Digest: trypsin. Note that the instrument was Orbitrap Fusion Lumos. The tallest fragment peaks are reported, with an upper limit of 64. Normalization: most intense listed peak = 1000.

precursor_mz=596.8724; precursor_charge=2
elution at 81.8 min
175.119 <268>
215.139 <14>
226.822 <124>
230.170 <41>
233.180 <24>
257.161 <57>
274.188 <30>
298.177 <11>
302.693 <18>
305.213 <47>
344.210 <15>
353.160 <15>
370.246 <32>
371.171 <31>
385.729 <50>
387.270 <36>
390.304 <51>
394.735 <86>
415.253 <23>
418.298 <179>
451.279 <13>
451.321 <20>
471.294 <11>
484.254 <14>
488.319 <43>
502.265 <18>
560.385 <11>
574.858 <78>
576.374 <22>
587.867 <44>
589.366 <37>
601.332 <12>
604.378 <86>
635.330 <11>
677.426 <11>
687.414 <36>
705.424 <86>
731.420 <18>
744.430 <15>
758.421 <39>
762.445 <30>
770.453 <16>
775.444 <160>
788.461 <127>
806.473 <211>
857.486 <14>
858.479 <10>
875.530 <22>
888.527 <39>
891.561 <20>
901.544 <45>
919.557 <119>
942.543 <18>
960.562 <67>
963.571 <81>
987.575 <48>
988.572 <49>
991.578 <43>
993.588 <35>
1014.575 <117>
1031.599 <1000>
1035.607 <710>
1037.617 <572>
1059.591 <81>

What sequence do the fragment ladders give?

Since the precursor at m/z 596.8724 has charge 2+, its neutral mass is 1191.730 Da.

The y-ion series, read from the C-terminus, with a start of 19.018 (water plus a proton):
y1 175.119: +156.101 = R
y2 274.188: +99.069 = V
y3 387.270: +113.082 = L/I
y4 488.319: +101.049 = T
y5 589.366: +101.047 = T
y6 775.444: +186.078 = W
From the end of the y ladder to the whole peptide (MH+): 417.29 = L/I with the terminal +304.21

From a start of one proton (1.007), the b ions read from the N-terminal end:
b1 418.298: +417.291 = L/I with the terminal +304.21
b2 604.378: +186.080 = W
b3 705.424: +101.046 = T
b4 806.473: +101.049 = T
b5 919.557: +113.084 = L/I
MH+ - H2O - last b ion: 255.17 = a gap that fits R + V (order open)

The peptide comes out as [+304.2071]-LWTTLVR, calculated mass 1191.730 Da. Caveat: nothing in these steps tells L from I.

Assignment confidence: confident, 99%
Labelled peaks:
- y1, 175.119
- y2, 274.188
- y3, 387.270
- y4, 488.319
- y5, 589.366
- y6, 775.444
- b1, 418.298
- b2, 604.378
- b3, 705.424
- b4, 806.473
- b5, 919.557
- y2-17, 257.161
- y3-17, 370.246
- y4-17, 471.294
- y6-17, 758.421
- b3-18, 687.414
- b4-18, 788.461
- b5-18, 901.544
- a1, 390.304
- a3, 677.426
- a5, 891.561
- parent-18^2, 587.867
- int TTLV, 415.253
- int WTTL, 502.265
- intact tag, 305.213